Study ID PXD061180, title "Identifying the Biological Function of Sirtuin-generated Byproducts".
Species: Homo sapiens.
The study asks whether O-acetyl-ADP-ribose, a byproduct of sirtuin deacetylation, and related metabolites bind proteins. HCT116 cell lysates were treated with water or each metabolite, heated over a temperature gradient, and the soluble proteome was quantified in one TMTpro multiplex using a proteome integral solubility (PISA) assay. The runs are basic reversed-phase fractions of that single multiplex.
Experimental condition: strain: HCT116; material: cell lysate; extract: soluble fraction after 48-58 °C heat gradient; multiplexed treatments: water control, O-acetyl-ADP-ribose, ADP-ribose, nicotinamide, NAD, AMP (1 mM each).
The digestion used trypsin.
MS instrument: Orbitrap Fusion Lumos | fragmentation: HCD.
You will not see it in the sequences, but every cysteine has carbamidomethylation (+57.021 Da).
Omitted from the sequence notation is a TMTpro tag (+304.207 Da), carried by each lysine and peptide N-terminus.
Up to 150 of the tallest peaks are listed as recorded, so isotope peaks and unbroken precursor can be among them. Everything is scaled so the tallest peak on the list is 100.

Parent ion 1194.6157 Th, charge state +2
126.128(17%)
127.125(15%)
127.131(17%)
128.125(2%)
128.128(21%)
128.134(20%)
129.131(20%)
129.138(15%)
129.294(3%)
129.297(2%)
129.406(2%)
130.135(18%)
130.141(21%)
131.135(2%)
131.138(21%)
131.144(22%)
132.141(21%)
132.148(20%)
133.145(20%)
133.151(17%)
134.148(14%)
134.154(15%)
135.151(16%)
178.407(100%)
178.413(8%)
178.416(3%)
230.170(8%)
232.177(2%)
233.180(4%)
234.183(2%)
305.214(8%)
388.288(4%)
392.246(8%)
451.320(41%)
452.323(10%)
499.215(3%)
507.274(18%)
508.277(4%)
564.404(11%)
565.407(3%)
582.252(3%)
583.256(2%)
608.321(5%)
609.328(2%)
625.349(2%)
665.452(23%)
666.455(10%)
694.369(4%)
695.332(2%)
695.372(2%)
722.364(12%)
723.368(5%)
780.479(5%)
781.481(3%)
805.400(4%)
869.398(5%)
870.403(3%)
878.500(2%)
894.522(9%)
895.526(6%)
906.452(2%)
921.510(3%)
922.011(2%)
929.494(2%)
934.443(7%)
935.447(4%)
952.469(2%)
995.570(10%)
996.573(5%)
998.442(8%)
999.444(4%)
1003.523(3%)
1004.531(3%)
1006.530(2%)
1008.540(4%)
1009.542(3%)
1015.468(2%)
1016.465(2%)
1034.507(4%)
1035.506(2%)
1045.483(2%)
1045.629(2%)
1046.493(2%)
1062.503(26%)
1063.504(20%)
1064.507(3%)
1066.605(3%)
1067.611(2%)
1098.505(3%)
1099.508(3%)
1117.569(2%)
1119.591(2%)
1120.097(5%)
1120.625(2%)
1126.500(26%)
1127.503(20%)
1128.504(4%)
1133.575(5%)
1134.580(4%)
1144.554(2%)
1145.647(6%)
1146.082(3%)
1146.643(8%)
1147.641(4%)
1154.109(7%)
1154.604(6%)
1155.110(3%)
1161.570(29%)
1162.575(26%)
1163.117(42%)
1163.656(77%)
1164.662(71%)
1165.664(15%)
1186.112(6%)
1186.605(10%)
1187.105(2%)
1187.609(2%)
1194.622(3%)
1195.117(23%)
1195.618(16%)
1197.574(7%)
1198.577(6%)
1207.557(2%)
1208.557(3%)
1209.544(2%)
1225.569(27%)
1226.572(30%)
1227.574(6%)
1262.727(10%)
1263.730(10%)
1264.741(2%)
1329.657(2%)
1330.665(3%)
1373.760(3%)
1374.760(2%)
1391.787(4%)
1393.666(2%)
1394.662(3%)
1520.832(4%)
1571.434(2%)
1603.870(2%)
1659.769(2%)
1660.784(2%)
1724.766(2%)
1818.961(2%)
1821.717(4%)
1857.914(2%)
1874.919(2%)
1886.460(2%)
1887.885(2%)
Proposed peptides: {"SDTNM(+15.99)EQVPATNDTIK": "confident"}
Calculated mass: 2387.2136 Da
Precursor mass error: +1.4 ppm
Explained intensity: 74%
Bond coverage: 15 of 15
Protein: Mitogen-activated protein kinase kinase kinase 7 (MAP3K7, O43318)
Location: 331-346
Protein's organism: Homo sapiens
Observed mass: 2387.217 Da
Fragment assignments:
- tag reporter, 126.128
- tag reporter, 127.125
- tag reporter, 127.131
- tag reporter, 128.125
- tag reporter, 128.128
- tag reporter, 128.134
- tag reporter, 129.131
- tag reporter, 129.138
- tag reporter, 130.135
- tag reporter, 130.141
- tag reporter, 131.135
- tag reporter, 131.138
- tag reporter, 131.144
- tag reporter, 132.141
- tag reporter, 132.148
- tag reporter, 133.145
- tag reporter, 133.151
- tag reporter, 134.148
- tag reporter, 134.154
- tag reporter, 135.151
- tag ion, 305.214
- b1, 392.246
- y1, 451.320
- y1 isotope, 452.323
- internal PATND, 499.215
- b2, 507.274
- b2 isotope, 508.277
- y2, 564.404
- y2 isotope, 565.407
- b3, 608.321
- b3 isotope, 609.328
- y3, 665.452
- y3 isotope, 666.455
- a4, 694.369
- a4 isotope, 695.372
- b4, 722.364
- b4 isotope, 723.368
- y4, 780.479
- y4 isotope, 781.481
- b5-CH4SO, 805.400
- b5, 869.398
- b5 isotope, 870.403
- y5, 894.522
- y5 isotope, 895.526
- b6-CH4SO, 934.443
- b6-CH4SO isotope, 935.447
- y6, 995.570
- y6 isotope, 996.573
- b6, 998.442
- b6 isotope, 999.444
- b7-CH4SO, 1062.503
- b7-CH4SO isotope, 1063.504
- b7-CH4SO 2nd isotope, 1064.507
- y7, 1066.605
- y7 isotope, 1067.611
- a7, 1098.505
- a7 isotope, 1099.508
- b7, 1126.500
- b7 isotope, 1127.503
- b7 2nd isotope, 1128.504
- y8-H2O, 1145.647
- y8-NH3, 1146.643
- y8-NH3 isotope, 1147.641
- b8-CH4SO, 1161.570
- b8-CH4SO isotope, 1162.575
- y8, 1163.656
- y8 isotope, 1164.662
- y8 2nd isotope, 1165.664
- a8, 1197.574
- a8 isotope, 1198.577
- b8-H2O, 1207.557
- b8, 1225.569
- b8 isotope, 1226.572
- b8 2nd isotope, 1227.574
- y9, 1262.727
- y9 isotope, 1263.730
- y9 2nd isotope, 1264.741
- b10-CH4SO, 1329.657
- b10-CH4SO isotope, 1330.665
- y10-NH3, 1373.760
- y10-NH3 isotope, 1374.760
- b10, 1393.666
- b13-CH4SO, 1659.769
- b13-CH4SO isotope, 1660.784